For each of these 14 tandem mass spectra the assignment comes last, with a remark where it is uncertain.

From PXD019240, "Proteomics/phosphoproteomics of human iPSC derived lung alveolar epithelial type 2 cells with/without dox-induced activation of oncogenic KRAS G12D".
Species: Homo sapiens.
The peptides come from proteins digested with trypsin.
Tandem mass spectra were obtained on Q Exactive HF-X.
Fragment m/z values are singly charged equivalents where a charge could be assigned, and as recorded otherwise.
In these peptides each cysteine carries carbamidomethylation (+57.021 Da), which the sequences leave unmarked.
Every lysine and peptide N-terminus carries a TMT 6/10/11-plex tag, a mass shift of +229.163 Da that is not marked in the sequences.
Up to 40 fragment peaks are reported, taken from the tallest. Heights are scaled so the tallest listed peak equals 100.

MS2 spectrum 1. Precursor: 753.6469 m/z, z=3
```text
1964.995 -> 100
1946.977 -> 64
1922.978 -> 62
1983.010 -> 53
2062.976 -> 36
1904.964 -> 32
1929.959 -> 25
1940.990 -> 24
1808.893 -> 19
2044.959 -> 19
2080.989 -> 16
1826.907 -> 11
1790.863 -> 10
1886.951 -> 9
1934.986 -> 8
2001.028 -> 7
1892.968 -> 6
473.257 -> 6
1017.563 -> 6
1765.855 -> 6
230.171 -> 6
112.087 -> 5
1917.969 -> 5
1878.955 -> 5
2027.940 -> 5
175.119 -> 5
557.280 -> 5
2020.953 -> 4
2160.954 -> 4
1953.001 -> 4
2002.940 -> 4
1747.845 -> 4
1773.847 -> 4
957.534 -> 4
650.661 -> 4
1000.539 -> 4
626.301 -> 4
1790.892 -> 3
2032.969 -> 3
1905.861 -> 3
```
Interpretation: S(ph)SSLGSNRS(ph)NRS(ph)HTSGR
P(correct): 0.25
Other candidates: SS(ph)SLGSNRS(ph)NRS(ph)HTSGR (0.15); SSS(ph)LGSNRS(ph)NRS(ph)HTSGR (0.15); SSSLGS(ph)NRS(ph)NRS(ph)HTSGR (0.05); something else (0.40)
The fragments leave the site open.
Peak labels, taking the likeliest candidate:
m/z 175.119: y1
m/z 557.280: y5
m/z 626.301: y6-H3PO4
m/z 473.257: b3-H3PO4
m/z 1000.539: b8-H3PO4
m/z 112.087: imm R-NH3
m/z 230.171: whole tag

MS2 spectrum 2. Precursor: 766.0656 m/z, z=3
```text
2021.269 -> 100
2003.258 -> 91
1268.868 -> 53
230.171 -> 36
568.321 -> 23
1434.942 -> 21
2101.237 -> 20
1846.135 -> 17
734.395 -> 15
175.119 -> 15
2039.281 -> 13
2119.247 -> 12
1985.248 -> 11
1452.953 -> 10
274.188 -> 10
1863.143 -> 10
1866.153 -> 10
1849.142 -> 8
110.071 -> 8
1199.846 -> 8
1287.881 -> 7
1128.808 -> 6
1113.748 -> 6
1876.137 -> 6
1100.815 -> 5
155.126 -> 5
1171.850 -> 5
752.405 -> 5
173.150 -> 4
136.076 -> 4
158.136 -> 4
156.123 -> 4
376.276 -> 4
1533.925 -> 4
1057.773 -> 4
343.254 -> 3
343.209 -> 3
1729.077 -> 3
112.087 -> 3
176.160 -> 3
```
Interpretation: IKKAAS(ph)PS(ph)PQS(ph)VR
P(correct): 0.99
Calculated mass: 2295.1763 Da
Protein: Serine/arginine repetitive matrix protein 1 (SRRM1, Q8IYB3)
Residues the ladder does not order: S6-S11
Peak labels:
m/z 175.119: y1
m/z 274.188: y2
m/z 343.254: b1
m/z 1057.773: b3
m/z 1128.808: b4
m/z 1199.846: b5
m/z 343.209: y3-H3PO4
m/z 568.321: y5-H3PO4
m/z 1268.868: b6-H3PO4
m/z 1100.815: a4
m/z 1171.850: a5
m/z 112.087: imm R-NH3
m/z 230.171: whole tag

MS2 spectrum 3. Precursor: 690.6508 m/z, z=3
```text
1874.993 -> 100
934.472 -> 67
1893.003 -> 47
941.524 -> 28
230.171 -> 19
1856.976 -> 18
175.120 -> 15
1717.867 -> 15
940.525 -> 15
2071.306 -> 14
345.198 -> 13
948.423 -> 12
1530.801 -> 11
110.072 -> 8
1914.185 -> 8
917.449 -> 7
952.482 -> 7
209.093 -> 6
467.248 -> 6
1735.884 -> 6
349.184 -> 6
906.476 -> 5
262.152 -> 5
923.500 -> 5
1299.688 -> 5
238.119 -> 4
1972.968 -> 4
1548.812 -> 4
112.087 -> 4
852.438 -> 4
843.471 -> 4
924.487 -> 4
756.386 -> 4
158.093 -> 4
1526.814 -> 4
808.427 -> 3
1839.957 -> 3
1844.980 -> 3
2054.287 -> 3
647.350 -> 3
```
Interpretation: N(deam)HS(ph)GSRT(ph)PPVALNSSR
P(correct): 0.75
Other candidates: something else (0.25)
Peak labels:
m/z 175.120: y1
m/z 262.152: y2
m/z 349.184: y3
m/z 647.350: y6
m/z 843.471: y8
m/z 940.525: y9
m/z 345.198: b1
m/z 948.423: b15++
m/z 158.093: y1-NH3
m/z 923.500: y9-NH3
m/z 110.072: imm H
m/z 112.087: imm R-NH3
m/z 230.171: whole tag

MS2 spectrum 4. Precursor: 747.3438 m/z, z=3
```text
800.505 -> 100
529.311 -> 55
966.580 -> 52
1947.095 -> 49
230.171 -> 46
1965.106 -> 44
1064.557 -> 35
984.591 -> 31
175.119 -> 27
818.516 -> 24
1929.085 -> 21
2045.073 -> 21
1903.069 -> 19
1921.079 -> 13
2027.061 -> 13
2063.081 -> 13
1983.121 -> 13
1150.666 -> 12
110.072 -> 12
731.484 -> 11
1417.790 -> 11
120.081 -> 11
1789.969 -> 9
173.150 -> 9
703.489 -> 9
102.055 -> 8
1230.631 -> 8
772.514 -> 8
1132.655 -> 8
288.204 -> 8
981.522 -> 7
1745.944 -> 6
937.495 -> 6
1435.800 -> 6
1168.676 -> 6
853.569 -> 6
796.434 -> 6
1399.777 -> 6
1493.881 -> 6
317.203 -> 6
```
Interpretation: SGKSPS(ph)PS(ph)PTS(ph)PGSLR
P(correct): 0.65
Other candidates: SGKSPS(ph)PS(ph)PT(ph)SPGSLR (0.10); SGKS(ph)PSPS(ph)PTS(ph)PGSLR (0.10); SGKSPS(ph)PSPT(ph)S(ph)PGSLR (0.05)
The fragments leave the site open.
Protein: Serine/threonine-protein kinase DCLK1 (DCLK1, O15075)
Peak labels, taking the likeliest candidate:
m/z 175.119: y1
m/z 288.204: y2
m/z 529.311: y5
m/z 317.203: b1
m/z 731.484: b3
m/z 818.516: b4
m/z 796.434: y8-H3PO4
m/z 800.505: b4-H2O
m/z 984.591: b6-H3PO4
m/z 1064.557: b6-H2O
m/z 703.489: a3
m/z 230.171: whole tag

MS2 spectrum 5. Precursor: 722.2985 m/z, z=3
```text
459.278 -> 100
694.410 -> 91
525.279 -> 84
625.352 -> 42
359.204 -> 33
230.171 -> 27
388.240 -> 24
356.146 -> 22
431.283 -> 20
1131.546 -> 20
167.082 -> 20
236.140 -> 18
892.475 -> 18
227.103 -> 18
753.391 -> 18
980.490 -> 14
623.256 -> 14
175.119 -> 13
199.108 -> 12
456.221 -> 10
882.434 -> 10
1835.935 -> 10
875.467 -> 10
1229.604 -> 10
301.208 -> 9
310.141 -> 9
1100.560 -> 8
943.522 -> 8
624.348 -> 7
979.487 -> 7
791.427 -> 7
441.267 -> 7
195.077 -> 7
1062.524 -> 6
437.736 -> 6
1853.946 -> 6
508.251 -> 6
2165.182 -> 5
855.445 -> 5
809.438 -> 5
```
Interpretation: ASAPS(ph)PST(ph)PEEVPS(ph)PSR
P(correct): 0.90
Other candidates: ASAPSPS(ph)T(ph)PEEVPS(ph)PSR (0.05)
The fragments leave the site open.
Calculated mass: 2163.8731 Da
Protein: Zinc finger protein with KRAB and SCAN domains 2 (ZKSCAN2, Q63HK3)
Residues the ladder does not order: P4-V12, P13-S14, P15-S16
Peak labels, taking the likeliest candidate:
m/z 175.119: y1
m/z 359.204: y3
m/z 623.256: y5
m/z 301.208: b1
m/z 388.240: b2
m/z 459.278: b3
m/z 525.279: y5-H3PO4
m/z 624.348: y6-H3PO4
m/z 753.391: y7-H3PO4
m/z 882.434: y8-H3PO4
m/z 979.487: y9-H3PO4
m/z 441.267: b3-H2O
m/z 625.352: b5-H3PO4
m/z 809.438: b7-H3PO4
m/z 431.283: a3
m/z 199.108: int(PE-CO)
m/z 227.103: int(PE)
m/z 356.146: int(PEE)
m/z 230.171: whole tag

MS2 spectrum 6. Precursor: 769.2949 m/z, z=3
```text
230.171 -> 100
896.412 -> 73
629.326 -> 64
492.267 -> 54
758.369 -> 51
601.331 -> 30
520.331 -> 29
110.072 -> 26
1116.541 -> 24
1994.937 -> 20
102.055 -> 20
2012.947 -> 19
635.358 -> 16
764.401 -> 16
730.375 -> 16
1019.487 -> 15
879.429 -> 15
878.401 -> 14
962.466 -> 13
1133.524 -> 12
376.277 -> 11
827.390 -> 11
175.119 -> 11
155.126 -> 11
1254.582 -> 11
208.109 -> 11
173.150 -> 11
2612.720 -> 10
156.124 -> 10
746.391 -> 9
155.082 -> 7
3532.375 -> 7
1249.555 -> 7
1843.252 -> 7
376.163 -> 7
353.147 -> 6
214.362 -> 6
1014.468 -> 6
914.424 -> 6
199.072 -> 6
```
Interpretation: FDHES(ph)S(ph)PGT(ph)DEDKSG
P(correct): 0.98
Calculated mass: 2304.8632 Da
Protein: Peptidyl-prolyl cis-trans isomerase G (PPIG, Q13427)
Residues the ladder does not order: F1-D2, S5-T9, K13-G15
Peak labels:
m/z 520.331: y3
m/z 635.358: y4
m/z 764.401: y5
m/z 879.429: y6
m/z 492.267: b2
m/z 629.326: b3
m/z 758.369: b4
m/z 746.391: y5-H2O
m/z 962.466: y7-H3PO4
m/z 1019.487: y8-H3PO4
m/z 1116.541: y9-H3PO4
m/z 827.390: b5-H3PO4
m/z 601.331: a3
m/z 730.375: a4
m/z 155.082: int(PG)
m/z 102.055: imm E
m/z 110.072: imm H
m/z 230.171: whole tag

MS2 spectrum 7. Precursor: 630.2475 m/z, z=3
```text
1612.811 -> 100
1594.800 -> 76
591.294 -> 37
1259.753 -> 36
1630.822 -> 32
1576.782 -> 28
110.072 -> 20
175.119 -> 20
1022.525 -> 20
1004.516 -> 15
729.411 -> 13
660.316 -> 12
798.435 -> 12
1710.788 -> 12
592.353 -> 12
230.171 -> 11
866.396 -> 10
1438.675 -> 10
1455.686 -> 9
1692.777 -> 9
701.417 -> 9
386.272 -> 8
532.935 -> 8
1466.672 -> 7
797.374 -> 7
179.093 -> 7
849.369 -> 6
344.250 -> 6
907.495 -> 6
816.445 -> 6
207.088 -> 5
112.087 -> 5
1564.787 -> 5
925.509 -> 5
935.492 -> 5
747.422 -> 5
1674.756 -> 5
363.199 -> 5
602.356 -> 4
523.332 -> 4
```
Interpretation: RHS(ph)HS(ph)HS(ph)PMSTR
P(correct): 0.90
Calculated mass: 1887.7205 Da
Protein: Transformer-2 protein homolog beta (TRA2B, P62995)
Residues the ladder does not order: S3-S7, P8-M9, S10-T11
Peak labels:
m/z 175.119: y1
m/z 363.199: y3
m/z 591.294: y5
m/z 386.272: b1
m/z 523.332: b2
m/z 660.316: y6-H3PO4
m/z 797.374: y7-H3PO4
m/z 592.353: b3-H3PO4
m/z 729.411: b4-H3PO4
m/z 110.072: imm H
m/z 112.087: imm R-NH3
m/z 230.171: whole tag

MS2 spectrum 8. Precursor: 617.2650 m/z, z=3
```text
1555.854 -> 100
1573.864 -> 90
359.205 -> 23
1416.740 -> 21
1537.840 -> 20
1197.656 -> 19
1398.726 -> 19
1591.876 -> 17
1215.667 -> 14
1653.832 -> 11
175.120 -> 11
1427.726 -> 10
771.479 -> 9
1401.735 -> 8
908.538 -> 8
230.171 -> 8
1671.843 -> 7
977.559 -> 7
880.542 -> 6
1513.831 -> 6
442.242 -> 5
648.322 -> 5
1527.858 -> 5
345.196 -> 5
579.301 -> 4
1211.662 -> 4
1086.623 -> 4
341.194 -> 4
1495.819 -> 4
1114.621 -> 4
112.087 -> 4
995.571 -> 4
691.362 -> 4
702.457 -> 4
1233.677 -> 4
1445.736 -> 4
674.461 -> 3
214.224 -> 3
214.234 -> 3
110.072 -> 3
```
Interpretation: DKS(ph)HS(ph)HT(ph)PSR
P(correct): 0.98
Calculated mass: 1848.7728 Da
Protein: Serine/arginine repetitive matrix protein 2 (SRRM2, Q9UQ35)
Residues the ladder does not order: S3-T7, P8-S9
Peak labels:
m/z 175.120: y1
m/z 359.205: y3
m/z 345.196: b1
m/z 702.457: b2
m/z 341.194: y3-H2O
m/z 442.242: y4-H3PO4
m/z 579.301: y5-H3PO4
m/z 771.479: b3-H3PO4
m/z 908.538: b4-H3PO4
m/z 674.461: a2
m/z 110.072: imm H
m/z 112.087: imm R-NH3
m/z 230.171: whole tag

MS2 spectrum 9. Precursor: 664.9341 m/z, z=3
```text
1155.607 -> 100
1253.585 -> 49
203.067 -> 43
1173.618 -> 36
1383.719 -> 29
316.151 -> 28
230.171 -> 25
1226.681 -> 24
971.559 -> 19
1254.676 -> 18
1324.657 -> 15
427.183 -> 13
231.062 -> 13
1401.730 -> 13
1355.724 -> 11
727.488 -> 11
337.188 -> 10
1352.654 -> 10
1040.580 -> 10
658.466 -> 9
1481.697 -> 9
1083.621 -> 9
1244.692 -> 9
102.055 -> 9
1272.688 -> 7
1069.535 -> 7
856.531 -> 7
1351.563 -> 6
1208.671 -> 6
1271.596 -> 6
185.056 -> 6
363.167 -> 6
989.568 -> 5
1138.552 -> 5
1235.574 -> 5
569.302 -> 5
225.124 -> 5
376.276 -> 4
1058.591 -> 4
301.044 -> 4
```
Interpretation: AKS(ph)EDS(ph)DVELS(ph)D
P(correct): 0.98
Calculated mass: 1991.7821 Da
Protein: Zinc finger MYM-type protein 4 (ZMYM4, Q5VZL5)
Residues the ladder does not order: A1-K2, S3-D5, S6-D7, V8-L10, S11-D12
Peak labels:
m/z 301.044: y2
m/z 658.466: b2
m/z 1069.535: b5
m/z 1351.563: b7
m/z 203.067: y2-H3PO4
m/z 316.151: y3-H3PO4
m/z 727.488: b3-H3PO4
m/z 856.531: b4-H3PO4
m/z 971.559: b5-H3PO4
m/z 1138.552: b6-H3PO4
m/z 1253.585: b7-H3PO4
m/z 1352.654: b8-H3PO4
m/z 1481.697: b9-H3PO4
m/z 102.055: imm E
m/z 230.171: whole tag

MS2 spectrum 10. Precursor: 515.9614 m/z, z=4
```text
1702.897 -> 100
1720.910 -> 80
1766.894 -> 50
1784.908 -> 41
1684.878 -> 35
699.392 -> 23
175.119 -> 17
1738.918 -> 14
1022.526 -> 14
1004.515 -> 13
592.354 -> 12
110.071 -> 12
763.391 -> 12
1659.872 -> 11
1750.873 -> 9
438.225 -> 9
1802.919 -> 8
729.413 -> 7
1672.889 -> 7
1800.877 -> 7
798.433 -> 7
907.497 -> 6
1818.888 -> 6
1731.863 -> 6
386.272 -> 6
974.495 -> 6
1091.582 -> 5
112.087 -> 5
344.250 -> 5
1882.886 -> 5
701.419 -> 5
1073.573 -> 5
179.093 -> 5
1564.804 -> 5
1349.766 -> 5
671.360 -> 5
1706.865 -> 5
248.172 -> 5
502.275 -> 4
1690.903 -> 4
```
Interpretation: RHS(ph)HS(ph)HS(ph)PM(ox)STRR
P(correct): 0.85
Other candidates: something else (0.15)
Calculated mass: 2059.8165 Da
Protein: Transformer-2 protein homolog beta (TRA2B, P62995)
Residues the ladder does not order: H2-S7, P8-R12
Peak labels:
m/z 175.119: y1
m/z 763.391: y6
m/z 386.272: b1
m/z 502.275: y4-NH3
m/z 699.392: y6-CH4SO
m/z 592.354: b3-H3PO4
m/z 729.413: b4-H3PO4
m/z 110.071: imm H
m/z 112.087: imm R-NH3

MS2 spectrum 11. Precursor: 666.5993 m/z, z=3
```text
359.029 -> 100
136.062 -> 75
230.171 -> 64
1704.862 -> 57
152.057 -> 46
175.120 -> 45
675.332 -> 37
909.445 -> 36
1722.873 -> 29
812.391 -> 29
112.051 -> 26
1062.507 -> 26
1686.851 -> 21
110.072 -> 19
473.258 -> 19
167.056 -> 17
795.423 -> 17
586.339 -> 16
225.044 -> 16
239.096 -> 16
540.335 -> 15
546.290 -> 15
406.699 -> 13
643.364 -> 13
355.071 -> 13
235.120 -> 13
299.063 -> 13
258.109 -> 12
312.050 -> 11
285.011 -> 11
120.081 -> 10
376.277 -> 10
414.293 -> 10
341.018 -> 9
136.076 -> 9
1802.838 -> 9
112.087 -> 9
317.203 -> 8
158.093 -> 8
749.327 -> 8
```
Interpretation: SS(ph)SLGS(ph)T(ph)PHEELER
P(correct): 0.45
Other candidates: SSS(ph)LGS(ph)T(ph)PHEELER (0.45)
The fragments leave the site open.
Protein: Eukaryotic translation initiation factor 4E transporter (EIF4ENIF1, Q9NRA8)
Peak labels, taking the likeliest candidate:
m/z 175.120: y1
m/z 546.290: y4
m/z 675.332: y5
m/z 812.391: y6
m/z 406.699: y6++
m/z 909.445: y7
m/z 317.203: b1
m/z 158.093: y1-NH3
m/z 473.258: b3-H3PO4
m/z 586.339: b4-H3PO4
m/z 643.364: b5-H3PO4
m/z 110.072: imm H
m/z 112.087: imm R-NH3
m/z 230.171: whole tag

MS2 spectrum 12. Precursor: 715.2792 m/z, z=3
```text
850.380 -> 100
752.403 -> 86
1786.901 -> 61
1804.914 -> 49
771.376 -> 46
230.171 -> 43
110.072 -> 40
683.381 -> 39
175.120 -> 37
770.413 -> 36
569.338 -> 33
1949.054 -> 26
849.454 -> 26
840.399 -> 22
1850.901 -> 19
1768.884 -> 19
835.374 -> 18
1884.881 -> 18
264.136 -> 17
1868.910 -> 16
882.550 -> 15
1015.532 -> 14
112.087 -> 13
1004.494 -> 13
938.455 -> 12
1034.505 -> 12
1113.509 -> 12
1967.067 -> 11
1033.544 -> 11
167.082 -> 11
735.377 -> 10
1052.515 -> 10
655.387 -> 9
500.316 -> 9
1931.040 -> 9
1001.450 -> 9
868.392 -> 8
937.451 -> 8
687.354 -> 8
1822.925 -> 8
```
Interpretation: RNS(ph)NS(ph)PPS(ph)PSSM(ox)NQR
P(correct): 0.80
Other candidates: something else (0.20)
Peak labels:
m/z 175.120: y1
m/z 835.374: y7
m/z 500.316: b2
m/z 771.376: y7-CH4SO
m/z 1001.450: y9-H3PO4
m/z 569.338: b3-H3PO4
m/z 683.381: b4-H3PO4
m/z 850.380: b5-H3PO4
m/z 112.087: imm R-NH3
m/z 230.171: whole tag

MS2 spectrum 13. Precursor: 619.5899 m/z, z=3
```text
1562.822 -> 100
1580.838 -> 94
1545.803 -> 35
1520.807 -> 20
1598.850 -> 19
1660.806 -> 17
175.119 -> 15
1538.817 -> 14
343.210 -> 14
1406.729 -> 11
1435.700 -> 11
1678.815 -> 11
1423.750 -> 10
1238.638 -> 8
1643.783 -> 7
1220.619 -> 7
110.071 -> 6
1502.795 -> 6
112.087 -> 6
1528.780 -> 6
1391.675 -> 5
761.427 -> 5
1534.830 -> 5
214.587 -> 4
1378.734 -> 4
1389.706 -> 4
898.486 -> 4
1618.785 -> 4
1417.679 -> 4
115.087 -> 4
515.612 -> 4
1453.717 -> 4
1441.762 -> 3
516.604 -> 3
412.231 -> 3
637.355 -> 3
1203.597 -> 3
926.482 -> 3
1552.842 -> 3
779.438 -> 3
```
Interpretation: RGGS(ph)GYHS(ph)RS(ph)PAR
P(correct): 0.35
Other candidates: RGGS(ph)GY(ph)HSRS(ph)PAR (0.10); RGGSGY(ph)HS(ph)RS(ph)PAR (0.10); something else (0.45)
The fragments leave the site open.
Peak labels, taking the likeliest candidate:
m/z 175.119: y1
m/z 343.210: y3
m/z 412.231: y4-H3PO4
m/z 926.482: b7-H3PO4
m/z 110.071: imm H
m/z 112.087: imm R-NH3

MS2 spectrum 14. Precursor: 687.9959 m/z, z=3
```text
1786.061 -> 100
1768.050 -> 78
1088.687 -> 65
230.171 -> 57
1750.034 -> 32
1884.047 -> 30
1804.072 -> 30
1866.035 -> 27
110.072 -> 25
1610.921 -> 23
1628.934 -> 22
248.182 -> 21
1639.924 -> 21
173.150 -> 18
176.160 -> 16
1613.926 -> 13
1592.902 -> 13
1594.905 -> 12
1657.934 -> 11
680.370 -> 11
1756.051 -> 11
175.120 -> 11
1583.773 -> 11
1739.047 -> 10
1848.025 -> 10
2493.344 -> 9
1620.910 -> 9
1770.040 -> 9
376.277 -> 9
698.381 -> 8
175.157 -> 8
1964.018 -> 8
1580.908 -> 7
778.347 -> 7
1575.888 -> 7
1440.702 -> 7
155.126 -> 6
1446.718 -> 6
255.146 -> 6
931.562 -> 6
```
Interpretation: S(ph)RS(ph)SS(ph)PGNKSK
P(correct): 0.15
Other candidates: S(ph)RSS(ph)S(ph)PGNKSK (0.10); something else (0.75)
The fragments leave the site open.
Peak labels, taking the likeliest candidate:
m/z 376.277: y1
m/z 1088.687: y6
m/z 230.171: whole tag